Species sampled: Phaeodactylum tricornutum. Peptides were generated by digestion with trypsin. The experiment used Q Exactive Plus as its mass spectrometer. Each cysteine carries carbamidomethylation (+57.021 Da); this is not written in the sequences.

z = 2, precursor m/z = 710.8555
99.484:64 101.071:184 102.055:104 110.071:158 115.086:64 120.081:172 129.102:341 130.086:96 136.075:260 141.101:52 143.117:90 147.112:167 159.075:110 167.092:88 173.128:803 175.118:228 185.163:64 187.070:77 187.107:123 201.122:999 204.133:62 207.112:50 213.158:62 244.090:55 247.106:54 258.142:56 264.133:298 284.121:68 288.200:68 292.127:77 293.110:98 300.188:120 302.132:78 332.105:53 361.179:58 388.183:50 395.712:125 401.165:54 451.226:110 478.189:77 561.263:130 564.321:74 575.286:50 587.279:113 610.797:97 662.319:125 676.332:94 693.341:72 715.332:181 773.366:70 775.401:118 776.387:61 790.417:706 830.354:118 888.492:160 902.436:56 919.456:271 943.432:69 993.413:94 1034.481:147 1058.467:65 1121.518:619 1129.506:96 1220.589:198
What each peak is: y1 at 147.112; y4 at 564.321; y6 at 790.417; y6++ at 395.712; y7 at 919.456; y8 at 1034.481; y9 at 1121.518; y9++ at 561.263; y10 at 1220.589; y10++ at 610.797; b2 at 201.122; b3 at 300.188; y1-H2O at 129.102; y1-NH3 at 130.086; y5-NH3 at 676.332; y7-NH3 at 902.436; y7-H2O++ at 451.226; a2 at 173.128; int. LV-CO at 185.163; int. VS at 187.107; int. LV at 213.158; int. VSD-H2O at 284.121; int. VSD at 302.132; int. SDE at 332.105; Imm-E at 102.055; Imm-F at 120.081
Peptide matches:
- SLVSDEPEFNRK, probability 99%
Modified residues: none
Calculated monoisotopic mass: 1419.6994 Da
Cleavages seen: 7 of 11
Protein match: WHEP-TRS domain-containing protein (PTTT1_LOCUS54084, A0A8J9SGU3)
Species: Phaeodactylum tricornutum
Order not shown by the fragments: S1-L2, P7-E8, F9-R11